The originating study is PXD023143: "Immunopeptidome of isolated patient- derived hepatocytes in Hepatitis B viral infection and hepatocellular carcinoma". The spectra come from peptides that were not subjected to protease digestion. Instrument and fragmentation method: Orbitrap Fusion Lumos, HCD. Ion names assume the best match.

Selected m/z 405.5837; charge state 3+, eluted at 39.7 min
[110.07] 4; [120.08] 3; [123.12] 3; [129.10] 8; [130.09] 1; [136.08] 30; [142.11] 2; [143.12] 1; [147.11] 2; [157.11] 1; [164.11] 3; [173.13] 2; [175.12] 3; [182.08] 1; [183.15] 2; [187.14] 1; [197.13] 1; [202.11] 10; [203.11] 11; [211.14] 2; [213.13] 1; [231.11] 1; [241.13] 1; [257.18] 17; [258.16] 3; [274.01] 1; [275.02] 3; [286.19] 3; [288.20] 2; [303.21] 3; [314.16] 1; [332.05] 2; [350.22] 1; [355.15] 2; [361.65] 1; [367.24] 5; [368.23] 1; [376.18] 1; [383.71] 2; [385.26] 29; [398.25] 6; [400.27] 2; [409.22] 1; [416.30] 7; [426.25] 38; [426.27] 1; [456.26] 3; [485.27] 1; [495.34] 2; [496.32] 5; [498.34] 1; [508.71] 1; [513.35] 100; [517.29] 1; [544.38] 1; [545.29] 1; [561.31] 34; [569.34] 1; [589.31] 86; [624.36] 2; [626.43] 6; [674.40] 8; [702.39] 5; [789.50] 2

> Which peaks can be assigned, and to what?
129.10 [y1-18]; 130.09 [y1-17]; 136.08 [imm. Y]; 147.11 [y1]; 183.15 [int. IP-28]; 211.14 [int. IP]; 241.13 [b2-17]; 257.18 [y4^2+]; 258.16 [b2]; 286.19 [y2-17]; 303.21 [y2]; 367.24 [int. PIR]; 398.25 [a4]; 409.22 [b4-17]; 416.30 [y3]; 426.25 [b4]; 495.34 [y4-18]; 496.32 [y4-17]; 513.35 [y4]; 561.31 [a5]; 589.31 [b5]; 626.43 [y5]; 674.40 [a6]; 702.39 [b6]; 789.50 [y6]

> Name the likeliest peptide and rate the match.
RTPAYIPIRK
Confidence in the match: firm

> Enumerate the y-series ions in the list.
y1, y2, y3, y4, y5 and y6.

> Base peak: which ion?
The m/z 513.35 peak is y4, meaning the last 4 residues (PIRK), charge 1+.

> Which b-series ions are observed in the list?
b2, b4, b5 and b6.

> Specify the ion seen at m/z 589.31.
m/z 589.31 is identified as b5, representing the first 5 residues (RTPAY), charge 1+.